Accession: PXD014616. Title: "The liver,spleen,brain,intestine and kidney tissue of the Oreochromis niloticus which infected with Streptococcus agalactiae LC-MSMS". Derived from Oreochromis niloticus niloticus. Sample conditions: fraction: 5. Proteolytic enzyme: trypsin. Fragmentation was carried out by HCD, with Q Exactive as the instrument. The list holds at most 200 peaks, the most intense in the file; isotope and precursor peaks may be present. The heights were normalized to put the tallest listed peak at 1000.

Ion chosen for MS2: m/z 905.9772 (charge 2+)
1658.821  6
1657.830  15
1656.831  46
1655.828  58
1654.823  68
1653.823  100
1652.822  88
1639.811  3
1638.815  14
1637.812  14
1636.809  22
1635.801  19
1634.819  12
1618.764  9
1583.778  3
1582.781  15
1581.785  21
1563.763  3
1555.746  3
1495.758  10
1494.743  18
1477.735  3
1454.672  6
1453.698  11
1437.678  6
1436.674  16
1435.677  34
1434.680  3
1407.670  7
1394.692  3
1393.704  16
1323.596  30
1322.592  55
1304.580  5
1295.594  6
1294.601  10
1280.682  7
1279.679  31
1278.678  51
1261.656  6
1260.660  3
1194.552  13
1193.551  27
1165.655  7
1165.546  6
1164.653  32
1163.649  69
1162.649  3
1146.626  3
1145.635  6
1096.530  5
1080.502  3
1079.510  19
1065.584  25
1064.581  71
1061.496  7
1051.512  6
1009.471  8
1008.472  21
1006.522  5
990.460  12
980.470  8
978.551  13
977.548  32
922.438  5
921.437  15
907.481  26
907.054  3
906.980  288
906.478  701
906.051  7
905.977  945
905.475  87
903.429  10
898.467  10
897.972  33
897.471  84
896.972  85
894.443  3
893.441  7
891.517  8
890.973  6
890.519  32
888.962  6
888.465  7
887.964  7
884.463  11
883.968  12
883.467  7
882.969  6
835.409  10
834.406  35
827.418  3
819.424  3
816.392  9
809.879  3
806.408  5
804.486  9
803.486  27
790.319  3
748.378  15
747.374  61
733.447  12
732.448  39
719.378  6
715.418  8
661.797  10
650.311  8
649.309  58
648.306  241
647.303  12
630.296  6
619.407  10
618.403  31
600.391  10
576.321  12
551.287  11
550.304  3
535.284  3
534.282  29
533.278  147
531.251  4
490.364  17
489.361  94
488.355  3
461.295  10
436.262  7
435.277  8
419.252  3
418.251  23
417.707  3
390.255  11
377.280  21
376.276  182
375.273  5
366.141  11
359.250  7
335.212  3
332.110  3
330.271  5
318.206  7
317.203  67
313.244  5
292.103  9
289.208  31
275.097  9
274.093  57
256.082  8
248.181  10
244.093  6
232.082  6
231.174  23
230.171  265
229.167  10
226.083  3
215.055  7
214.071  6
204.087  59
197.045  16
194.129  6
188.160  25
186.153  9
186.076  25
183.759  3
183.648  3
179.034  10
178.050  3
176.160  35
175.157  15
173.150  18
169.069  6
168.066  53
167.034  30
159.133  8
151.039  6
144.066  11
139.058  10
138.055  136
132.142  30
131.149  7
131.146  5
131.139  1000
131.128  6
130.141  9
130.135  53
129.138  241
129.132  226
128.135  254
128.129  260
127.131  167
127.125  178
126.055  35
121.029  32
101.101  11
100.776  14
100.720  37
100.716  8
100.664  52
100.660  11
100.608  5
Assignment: [TMT6plex]-STDDVSSSANELK[TMT6plex]
How sure: 99%
Modifications: a TMT 6/10/11-plex tag on the N-terminus and a TMT 6/10/11-plex tag on K13; Calculated mass: 1809.9362 Da; Precursor mass error: +2.0 ppm; Bond coverage: 12 of 12; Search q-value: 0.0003
Matched peaks:
131.139: reporter
905.977: precursor^2
906.478: precursor^2 isotope
906.980: precursor^2 2nd isotope
230.171: whole tag
128.129: reporter
128.135: reporter
129.138: reporter
648.306: b4
129.132: reporter
376.276: y1
127.125: reporter
127.131: reporter
533.278: b3
489.361: y2
896.972: precursor-H2O^2
897.471: precursor-H2O^2 isotope
1064.581: y8
1163.649: y9
317.203: b1
747.374: b5
649.309: b4 isotope
1322.592: b11
130.135: reporter
1278.678: y10
732.448: y4
834.406: b6
1435.677: b12
897.972: precursor-H2O^2 2nd isotope
1164.653: y9 isotope
890.519: y6
977.548: y7
1279.679: y10 isotope
618.403: y3
289.208: a1
132.142: reporter isotope
1323.596: b11 isotope
534.282: b3 isotope
803.486: y5
1193.551: b10
907.481: precursor^2 3rd isotope
1065.584: y8 isotope
418.251: b2
231.174: whole tag isotope
1008.472: b8
377.280: y1 isotope
1079.510: b9
1494.743: y12
490.364: y2 isotope
1436.674: b12 isotope
1393.704: y11
921.437: b7
748.378: b5 isotope
978.551: y7 isotope
1194.552: b10 isotope
990.460: b8-H2O
733.447: y4 isotope
390.255: a2
1294.601: a11
1495.758: y12 isotope
835.409: b6 isotope
903.429: b7-H2O
600.391: y3-H2O
619.407: y3 isotope
898.467: precursor-H2O^2 3rd isotope
804.486: y5 isotope
816.392: b6-H2O
130.141: reporter
980.470: a8
1009.471: b8 isotope
715.418: y4-NH3
650.311: b4 2nd isotope
891.517: y6 isotope
1165.655: y9 2nd isotope
131.149: reporter
1280.682: y10 2nd isotope
359.250: y1-NH3
1061.496: b9-H2O
893.441: a7
318.206: b1 isotope
1437.678: b12 2nd isotope
1295.594: a11 isotope
244.093: int. NE
630.296: b4-H2O
1261.656: y10-NH3
1145.635: y9-H2O
719.378: a5
1051.512: a9
806.408: a6
922.438: b7 isotope
131.146: reporter
1304.580: b11-H2O
1260.660: y10-H2O
1477.735: y12-NH3
332.110: int. TDD
535.284: b3 2nd isotope
226.083: int. NE-H2O
419.252: b2 isotope
894.443: a7 isotope